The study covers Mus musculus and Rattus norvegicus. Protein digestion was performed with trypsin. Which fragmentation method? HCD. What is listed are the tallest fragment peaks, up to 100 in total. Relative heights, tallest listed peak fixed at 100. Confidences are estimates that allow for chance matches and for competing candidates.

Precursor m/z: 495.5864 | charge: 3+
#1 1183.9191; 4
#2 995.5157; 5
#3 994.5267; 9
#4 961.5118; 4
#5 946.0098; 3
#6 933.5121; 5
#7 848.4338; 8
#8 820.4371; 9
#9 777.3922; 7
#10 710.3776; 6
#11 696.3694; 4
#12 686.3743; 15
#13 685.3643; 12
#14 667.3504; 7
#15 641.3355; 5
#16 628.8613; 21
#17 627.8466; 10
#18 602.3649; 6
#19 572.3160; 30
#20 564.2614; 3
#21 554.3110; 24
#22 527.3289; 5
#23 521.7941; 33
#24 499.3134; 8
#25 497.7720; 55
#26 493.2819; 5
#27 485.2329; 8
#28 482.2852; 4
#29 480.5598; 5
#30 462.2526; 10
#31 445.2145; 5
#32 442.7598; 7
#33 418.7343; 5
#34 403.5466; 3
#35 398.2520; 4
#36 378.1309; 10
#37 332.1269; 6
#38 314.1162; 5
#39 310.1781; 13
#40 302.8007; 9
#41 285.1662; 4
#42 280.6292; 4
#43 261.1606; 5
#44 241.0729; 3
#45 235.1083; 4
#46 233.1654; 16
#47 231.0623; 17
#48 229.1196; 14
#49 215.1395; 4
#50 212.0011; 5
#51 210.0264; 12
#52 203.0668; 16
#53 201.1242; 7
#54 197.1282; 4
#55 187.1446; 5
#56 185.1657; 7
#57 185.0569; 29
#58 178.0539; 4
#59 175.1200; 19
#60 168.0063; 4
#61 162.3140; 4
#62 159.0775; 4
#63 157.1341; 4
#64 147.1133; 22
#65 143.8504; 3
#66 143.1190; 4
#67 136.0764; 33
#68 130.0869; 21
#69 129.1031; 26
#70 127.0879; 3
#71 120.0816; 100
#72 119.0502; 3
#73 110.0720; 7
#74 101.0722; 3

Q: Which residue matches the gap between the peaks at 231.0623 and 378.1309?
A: Between the peaks lies a gap of 147.0686, matching phenylalanine (F), for which the residue mass is 147.0684.

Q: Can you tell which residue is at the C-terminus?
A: K = lysine.

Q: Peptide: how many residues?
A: Residues: 13.

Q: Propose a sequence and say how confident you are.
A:
#1 DDFIAGRPTTTYK | 0.99

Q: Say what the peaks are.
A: 120.0816 -> F immonium; 497.7720 -> y9++; 136.0764 -> Y immonium; 129.1031 -> y1-H2O; 554.3110 -> y10++; 147.1133 -> y1; 130.0869 -> y1-NH3; 231.0623 -> b2; 203.0668 -> a2; 233.1654 -> int(FI-CO); 310.1781 -> y2; 685.3643 -> y12++; 627.8466 -> y11++; 462.2526 -> y8++; 378.1309 -> b3; 994.5267 -> y9; 710.3776 -> y6; 261.1606 -> int(FI); 285.1662 -> int(AGR); 398.2520 -> int(IAGR)